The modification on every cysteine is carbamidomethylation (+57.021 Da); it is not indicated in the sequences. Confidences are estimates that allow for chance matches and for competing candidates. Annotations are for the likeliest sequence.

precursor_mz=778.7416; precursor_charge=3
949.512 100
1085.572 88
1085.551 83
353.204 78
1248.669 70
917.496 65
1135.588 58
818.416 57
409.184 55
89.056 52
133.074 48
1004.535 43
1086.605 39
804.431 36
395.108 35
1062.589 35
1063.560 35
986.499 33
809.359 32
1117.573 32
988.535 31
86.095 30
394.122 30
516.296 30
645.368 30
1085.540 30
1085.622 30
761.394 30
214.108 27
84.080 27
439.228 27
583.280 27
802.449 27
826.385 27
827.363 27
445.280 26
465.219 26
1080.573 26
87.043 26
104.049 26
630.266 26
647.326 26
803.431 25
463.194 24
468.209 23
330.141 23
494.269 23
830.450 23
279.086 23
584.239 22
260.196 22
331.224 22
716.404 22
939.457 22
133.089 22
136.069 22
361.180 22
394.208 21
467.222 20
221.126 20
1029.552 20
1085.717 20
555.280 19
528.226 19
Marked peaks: imm K-NH3 = 84.080; imm L/I = 86.095; y2 = 260.196; b8-NH3++ = 394.208; internal PGLGN = 439.228; y4 = 445.280; b10-NH3++ = 494.269; y7 = 761.394; b8 = 804.431; y8 = 818.416; b9 = 917.496; y10 = 988.535; b10 = 1004.535; b22-NH3++ = 1085.551; y11 = 1085.572; b11-H2O = 1117.573; b11 = 1135.588; b12 = 1248.669
Sequence: KLGSMSSLISMIPGLGNMANALK selected as M+1 (prob. 0.90)
Modifications: none | Monoisotopic mass: 2332.2317 Da | Backbone bonds with an ion: 10 of 22 | Neutral mass: 2333.203 Da (M+1 peak) | Residues whose order the peaks leave open: K1-L8, G14-L15, N17-A19, N20-A21, L22-K23

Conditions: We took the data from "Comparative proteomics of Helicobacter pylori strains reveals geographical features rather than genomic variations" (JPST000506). Digested with trypsin.